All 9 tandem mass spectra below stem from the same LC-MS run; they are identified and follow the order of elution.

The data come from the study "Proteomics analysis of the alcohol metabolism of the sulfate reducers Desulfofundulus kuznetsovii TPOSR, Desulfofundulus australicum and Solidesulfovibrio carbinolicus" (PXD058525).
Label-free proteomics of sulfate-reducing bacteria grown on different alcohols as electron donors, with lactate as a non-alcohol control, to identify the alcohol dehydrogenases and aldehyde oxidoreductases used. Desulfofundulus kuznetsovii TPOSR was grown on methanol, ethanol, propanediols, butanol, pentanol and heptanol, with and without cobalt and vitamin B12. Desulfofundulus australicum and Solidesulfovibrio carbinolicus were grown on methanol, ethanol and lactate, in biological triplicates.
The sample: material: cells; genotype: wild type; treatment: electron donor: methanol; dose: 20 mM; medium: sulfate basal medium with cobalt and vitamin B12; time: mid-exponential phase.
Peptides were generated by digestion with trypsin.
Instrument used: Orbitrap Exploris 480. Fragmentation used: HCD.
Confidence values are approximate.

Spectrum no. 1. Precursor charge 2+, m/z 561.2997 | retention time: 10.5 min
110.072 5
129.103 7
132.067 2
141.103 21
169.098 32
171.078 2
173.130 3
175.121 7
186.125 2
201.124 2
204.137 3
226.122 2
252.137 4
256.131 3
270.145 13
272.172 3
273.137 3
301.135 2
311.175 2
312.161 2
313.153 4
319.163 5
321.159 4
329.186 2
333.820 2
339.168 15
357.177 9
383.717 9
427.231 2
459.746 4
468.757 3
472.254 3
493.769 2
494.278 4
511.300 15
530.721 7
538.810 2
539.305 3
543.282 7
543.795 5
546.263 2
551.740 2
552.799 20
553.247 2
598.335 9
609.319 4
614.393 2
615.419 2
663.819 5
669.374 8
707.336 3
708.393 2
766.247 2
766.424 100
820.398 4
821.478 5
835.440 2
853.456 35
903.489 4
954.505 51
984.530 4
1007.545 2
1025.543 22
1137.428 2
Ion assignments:
- y1, 175.121
- y4, 472.254
- y5, 609.319
- y6, 708.393
- y7, 821.478
- y8, 984.530
- b2, 301.135
- a2, 273.137
- p-NH3++, 552.799
- imm H, 110.072
First choice: HYLVHPAER
Conf.: 90%
Other candidates: none
Formula: C51H76N16O13
Calculated monoisotopic mass: 1120.5778 Da
Source protein: Spore protein YkvP/CgeB glycosyl transferase-like domain-containing protein (C3Y92_01095, A0A4P6HLE7)
Position in protein: 526-534

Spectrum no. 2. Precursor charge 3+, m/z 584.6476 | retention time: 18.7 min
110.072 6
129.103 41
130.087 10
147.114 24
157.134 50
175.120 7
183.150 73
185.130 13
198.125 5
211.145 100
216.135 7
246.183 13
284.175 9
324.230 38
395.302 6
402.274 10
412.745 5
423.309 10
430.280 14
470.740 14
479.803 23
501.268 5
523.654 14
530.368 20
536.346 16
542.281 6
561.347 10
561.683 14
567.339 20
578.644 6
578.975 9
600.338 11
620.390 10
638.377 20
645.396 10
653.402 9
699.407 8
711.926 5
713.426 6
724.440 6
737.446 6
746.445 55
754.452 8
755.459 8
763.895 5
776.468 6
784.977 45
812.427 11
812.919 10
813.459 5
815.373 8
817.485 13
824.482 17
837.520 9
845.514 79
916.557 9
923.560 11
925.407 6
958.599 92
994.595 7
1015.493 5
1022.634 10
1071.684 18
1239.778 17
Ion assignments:
- y1, 175.120
- y4, 430.280
- y5, 567.339
- y5++, 284.175
- y6, 638.377
- y7, 737.446
- y8, 824.482
- y8++, 412.745
- y10, 994.595
- y16++, 763.895
- y17++, 812.427
- b9, 815.373
- b11, 1015.493
- p-H2O+++, 578.644
- p-NH3+++, 578.975
- imm H, 110.072
First choice: KPGEGTGMGLSVAHGVVR
Conf.: 90%
Other candidates: none
Formula: C74H126N24O23S
Calculated monoisotopic mass: 1750.9148 Da
Source protein: histidine kinase (C3Y92_05040, A0A4P6HL58)
Position in protein: 519-536

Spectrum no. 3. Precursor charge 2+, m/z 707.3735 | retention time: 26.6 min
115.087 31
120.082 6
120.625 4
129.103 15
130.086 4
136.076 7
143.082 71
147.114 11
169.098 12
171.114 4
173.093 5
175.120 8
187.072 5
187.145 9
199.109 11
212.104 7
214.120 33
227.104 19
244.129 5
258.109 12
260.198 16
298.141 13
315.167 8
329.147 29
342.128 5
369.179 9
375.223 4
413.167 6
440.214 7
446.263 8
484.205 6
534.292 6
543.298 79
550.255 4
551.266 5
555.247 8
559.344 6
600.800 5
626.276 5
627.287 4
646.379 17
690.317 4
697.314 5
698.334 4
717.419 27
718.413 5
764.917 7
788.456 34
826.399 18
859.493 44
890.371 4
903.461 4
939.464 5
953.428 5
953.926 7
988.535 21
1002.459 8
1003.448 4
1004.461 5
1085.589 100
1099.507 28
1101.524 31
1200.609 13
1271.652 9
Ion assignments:
- y1, 147.114
- y2, 260.198
- y3, 375.223
- y4, 446.263
- y5, 559.344
- y6, 646.379
- y7, 717.419
- y8, 788.456
- y9, 859.493
- y10, 988.535
- y11, 1085.589
- y11++, 543.298
- y12, 1200.609
- y13, 1271.652
- b2, 143.082
- b3, 214.120
- b4, 329.147
- b6, 555.247
- b7, 626.276
- b8, 697.314
- y1-H2O, 129.103
- y1-NH3, 130.086
- y11-H2O++, 534.292
- a2, 115.087
- int. AD, 187.072
- int. PE-CO, 199.109
- int. PE, 227.104
- int. AAD, 258.109
- int. PEA, 298.141
- int. PEAA, 369.179
- int. ADPE, 413.167
- int. PEAAA, 440.214
First choice: AAADPEAAASLADIK
Conf.: 99%
Other candidates: none
Formula: C60H100N16O23
Calculated monoisotopic mass: 1412.7147 Da
Source protein: IMP cyclohydrolase (C3Y92_18775, A0A4P6I548)
Position in protein: 338-352

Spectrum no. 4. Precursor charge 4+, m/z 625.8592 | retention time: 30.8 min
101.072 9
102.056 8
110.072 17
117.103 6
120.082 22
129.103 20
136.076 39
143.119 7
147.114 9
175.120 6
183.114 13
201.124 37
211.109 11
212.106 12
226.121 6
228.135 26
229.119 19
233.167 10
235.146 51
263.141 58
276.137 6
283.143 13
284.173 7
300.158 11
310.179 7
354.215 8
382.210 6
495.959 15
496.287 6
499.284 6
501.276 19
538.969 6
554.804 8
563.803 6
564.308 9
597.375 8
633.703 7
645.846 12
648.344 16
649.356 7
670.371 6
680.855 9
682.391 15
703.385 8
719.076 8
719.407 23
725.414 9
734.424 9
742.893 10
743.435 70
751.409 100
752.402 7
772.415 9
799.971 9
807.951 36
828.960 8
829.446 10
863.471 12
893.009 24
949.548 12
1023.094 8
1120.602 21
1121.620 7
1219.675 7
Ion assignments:
- y1, 147.114
- y2, 284.173
- y5, 597.375
- y13++, 743.435
- y13+++, 495.959
- y14++, 799.971
- y16++, 893.009
- y17++, 949.548
- y18++, 1023.094
- y18+++, 682.391
- b2, 229.119
- y1-H2O, 129.103
- y13-H2O++, 734.424
- b2-H2O, 211.109
- b3-H2O, 310.179
- a1, 102.056
- a2, 201.124
- int. IDA, 300.158
- int. PQK, 354.215
- imm Q, 101.072
- imm H, 110.072
- imm F, 120.082
First choice: EVVQFIDALPQKEGHLVTVLHK
Conf.: 90%
Other candidates: none
Formula: C115H186N30O32
Calculated monoisotopic mass: 2499.3849 Da
Source protein: NAD(P)H-dependent oxidoreductase subunit E (C3Y92_00825, A0A4P6HX88)
Position in protein: 27-48

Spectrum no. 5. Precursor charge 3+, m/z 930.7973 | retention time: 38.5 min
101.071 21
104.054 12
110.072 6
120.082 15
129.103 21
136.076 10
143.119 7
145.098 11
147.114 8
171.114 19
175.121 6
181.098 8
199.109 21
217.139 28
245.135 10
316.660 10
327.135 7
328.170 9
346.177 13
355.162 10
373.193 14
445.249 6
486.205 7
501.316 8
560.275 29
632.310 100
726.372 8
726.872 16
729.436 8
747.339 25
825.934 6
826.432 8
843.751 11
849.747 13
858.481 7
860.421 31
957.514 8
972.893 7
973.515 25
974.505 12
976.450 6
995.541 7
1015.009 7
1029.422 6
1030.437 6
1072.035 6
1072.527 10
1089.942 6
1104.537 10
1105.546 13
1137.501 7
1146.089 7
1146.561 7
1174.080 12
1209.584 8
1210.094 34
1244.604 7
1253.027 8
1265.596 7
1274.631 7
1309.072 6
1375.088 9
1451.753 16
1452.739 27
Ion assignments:
- y1, 175.121
- y5, 501.316
- y7, 729.436
- y8, 858.481
- y9, 995.541
- y13, 1451.753
- y13++, 726.372
- y15++, 825.934
- y19++, 1072.035
- y21++, 1174.080
- y22++, 1209.584
- b2, 245.135
- b3, 373.193
- a2, 217.139
- imm Q, 101.071
- imm M, 104.054
- imm H, 110.072
- imm F, 120.082
- imm Y, 136.076
- y15++ isotope, 826.432
- y19++ isotope, 1072.527
First choice: MLQAGFDDYVAKPIDMHELDAALAR
Conf.: 90%
Other candidates: none
Formula: C123H192N32O38S2
Calculated monoisotopic mass: 2789.3517 Da
Source protein: Sensory/regulatory protein RpfC (C3Y92_03720, A0A4P6HYI3)
Position in protein: 631-655

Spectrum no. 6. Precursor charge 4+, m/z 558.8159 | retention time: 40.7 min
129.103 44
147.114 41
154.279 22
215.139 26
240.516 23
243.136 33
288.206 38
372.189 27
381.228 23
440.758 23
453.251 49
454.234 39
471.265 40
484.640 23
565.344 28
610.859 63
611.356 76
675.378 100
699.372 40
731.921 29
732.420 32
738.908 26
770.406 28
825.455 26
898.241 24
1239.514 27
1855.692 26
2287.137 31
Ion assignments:
- y1, 147.114
- y3, 381.228
- y5, 565.344
- y11++, 610.859
- y12++, 675.378
- y13++, 731.921
- b4, 372.189
- b5, 471.265
- b7, 699.372
- b8, 770.406
- y1-H2O, 129.103
- b5-H2O, 453.251
- b5-NH3, 454.234
- b16-H2O++, 825.455
- int. LE-CO, 215.139
- int. LE, 243.136
- y11++ isotope, 611.356
- y13++ isotope, 732.420
First choice: QATAVLDALELLDGEKIAPHK
Conf.: 90%
Other candidates: none
Formula: C99H166N26O32
Calculated monoisotopic mass: 2231.2161 Da
Source protein: ATPase (C3Y92_05965, A0A4P6HI36)
Position in protein: 723-743

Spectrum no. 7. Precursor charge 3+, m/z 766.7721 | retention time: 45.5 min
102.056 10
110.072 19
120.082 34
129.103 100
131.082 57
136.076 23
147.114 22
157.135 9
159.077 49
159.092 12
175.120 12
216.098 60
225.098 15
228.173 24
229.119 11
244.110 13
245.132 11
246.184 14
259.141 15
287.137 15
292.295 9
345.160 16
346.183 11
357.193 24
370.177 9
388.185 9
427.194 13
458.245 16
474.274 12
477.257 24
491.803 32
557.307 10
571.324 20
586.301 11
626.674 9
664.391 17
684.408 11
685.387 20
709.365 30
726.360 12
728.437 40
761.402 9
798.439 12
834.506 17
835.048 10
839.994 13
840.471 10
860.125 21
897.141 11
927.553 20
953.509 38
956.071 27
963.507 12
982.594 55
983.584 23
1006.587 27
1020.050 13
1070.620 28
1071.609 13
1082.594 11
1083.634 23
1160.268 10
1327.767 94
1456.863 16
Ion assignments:
- y1, 147.114
- y2, 246.184
- y9, 982.594
- y9++, 491.803
- y10, 1083.634
- y12, 1327.767
- y12++, 664.391
- y13++, 728.437
- y15++, 834.506
- y16++, 927.553
- y17++, 956.071
- y18++, 1006.587
- y20++, 1070.620
- b2, 159.077
- b3, 216.098
- b4, 287.137
- b5, 388.185
- y1-H2O, 129.103
- y2-H2O, 228.173
- b5-H2O, 370.177
- b6-H2O, 427.194
- b8-H2O, 726.360
- b10-H2O, 953.509
- a2, 131.082
- a4, 259.141
- int. GW, 244.110
- int. PF, 245.132
- int. TGW, 345.160
- int. GWI, 357.193
- int. TGWI, 458.245
- int. KPFT, 474.274
- imm F, 120.082
- imm W, 159.092
First choice: SAGATGWIVKPFTPDQLLAVVK
Conf.: 99%
Other candidates: none
Formula: C108H172N26O29
Calculated monoisotopic mass: 2297.2784 Da
Source protein: Response regulator (C3Y92_08805, A0A4P6HQ40)
Position in protein: 95-116

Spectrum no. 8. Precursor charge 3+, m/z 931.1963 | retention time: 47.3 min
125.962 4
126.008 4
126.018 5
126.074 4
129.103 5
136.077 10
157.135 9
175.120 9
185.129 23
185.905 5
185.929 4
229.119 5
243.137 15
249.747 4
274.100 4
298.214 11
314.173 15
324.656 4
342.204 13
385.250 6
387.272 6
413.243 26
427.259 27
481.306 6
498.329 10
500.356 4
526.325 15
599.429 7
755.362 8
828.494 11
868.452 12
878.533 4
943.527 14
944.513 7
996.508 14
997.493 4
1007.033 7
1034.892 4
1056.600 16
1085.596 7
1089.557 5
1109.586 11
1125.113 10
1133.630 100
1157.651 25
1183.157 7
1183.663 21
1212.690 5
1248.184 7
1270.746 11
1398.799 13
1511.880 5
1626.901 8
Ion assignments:
- y1, 175.120
- y3, 387.272
- y4, 500.356
- y5, 599.429
- y7, 828.494
- y8, 943.527
- y9, 1056.600
- y10, 1157.651
- y11, 1270.746
- y12, 1398.799
- y13, 1511.880
- y14, 1626.901
- y17++, 1007.033
- y20++, 1133.630
- y21++, 1183.157
- b2, 185.129
- b3, 298.214
- b4, 427.259
- b5, 526.325
- y20-NH3++, 1125.113
- a2, 157.135
- a5, 498.329
- int. EV, 229.119
- int. LE, 243.137
- int. ALE, 314.173
- int. LEV, 342.204
- int. ALEV, 413.243
First choice: IALEVPGVEEKDIQITLDNDVLLVR
Conf.: 99%
Other candidates: none
Formula: C124H211N31O41
Calculated monoisotopic mass: 2790.5379 Da
Source protein: Hsp20/alpha crystallin family protein (C3Y92_06030, A0A4V0YQM5)
Position in protein: 95-119

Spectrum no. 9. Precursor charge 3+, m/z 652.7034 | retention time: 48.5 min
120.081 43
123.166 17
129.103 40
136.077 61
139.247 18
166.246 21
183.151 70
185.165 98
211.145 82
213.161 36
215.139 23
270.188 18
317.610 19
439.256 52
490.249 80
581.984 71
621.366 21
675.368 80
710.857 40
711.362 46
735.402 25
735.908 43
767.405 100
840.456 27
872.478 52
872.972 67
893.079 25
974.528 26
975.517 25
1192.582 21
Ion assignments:
- y4, 490.249
- y6, 675.368
- y8, 974.528
- y10, 1192.582
- y12++, 710.857
- y13++, 767.405
- y15++, 872.478
- y15+++, 581.984
- b2, 213.161
- y13-CH4SO++, 735.402
- a2, 185.165
- int. PLID, 439.256
- y12++ isotope, 711.362
- y13-CH4SO++ isotope, 735.908
- y15++ isotope, 872.972
First choice: VIPLIDLSMWLGKPM(+15.99)AR
Conf.: 90%
Other candidates: none
Formula: C90H150N22O22S2
Calculated monoisotopic mass: 1955.0736 Da
Source protein: Chemotaxis protein CheV (C3Y92_00410, A0A4P6HHG0)
Position in protein: 74-90